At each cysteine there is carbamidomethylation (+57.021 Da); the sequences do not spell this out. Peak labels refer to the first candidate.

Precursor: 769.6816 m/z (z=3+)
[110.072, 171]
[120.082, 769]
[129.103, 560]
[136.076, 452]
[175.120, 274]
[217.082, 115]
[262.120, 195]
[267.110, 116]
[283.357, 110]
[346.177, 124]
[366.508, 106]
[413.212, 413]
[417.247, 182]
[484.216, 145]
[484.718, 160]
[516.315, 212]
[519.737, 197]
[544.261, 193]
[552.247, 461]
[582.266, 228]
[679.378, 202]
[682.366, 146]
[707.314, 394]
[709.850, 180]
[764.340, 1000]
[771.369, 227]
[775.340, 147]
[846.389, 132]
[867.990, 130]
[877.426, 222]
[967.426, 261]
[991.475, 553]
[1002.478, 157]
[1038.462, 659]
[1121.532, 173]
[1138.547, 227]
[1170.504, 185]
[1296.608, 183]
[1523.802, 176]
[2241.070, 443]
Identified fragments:
413.21 → y3
544.26 → y4
707.31 → y5
764.34 → y6
877.43 → y7
991.48 → y8
1138.55 → y9
967.43 → b9
484.22 → b9++
1038.46 → b10
519.74 → b10++
129.10 → y1-H2O
217.08 → int. SE
262.12 → int. FN
267.11 → int. HE
110.07 → imm(H)
120.08 → imm(F)
136.08 → imm(Y)
484.72 → b9++ iso1
Proposed peptide: ASEQQHSAQAMFNLGYMHEK (90%)
Precursor mass error: +0.9 ppm
Explained intensity: 62%
From protein: Protein sel-1 homolog 1 (SEL1L, Q9UBV2)
Location: 657-676
Species: Homo sapiens
Order not shown by the fragments: A1-Q9, H18-K20

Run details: The sample is from Homo sapiens. MS/MS fragmentation: HCD.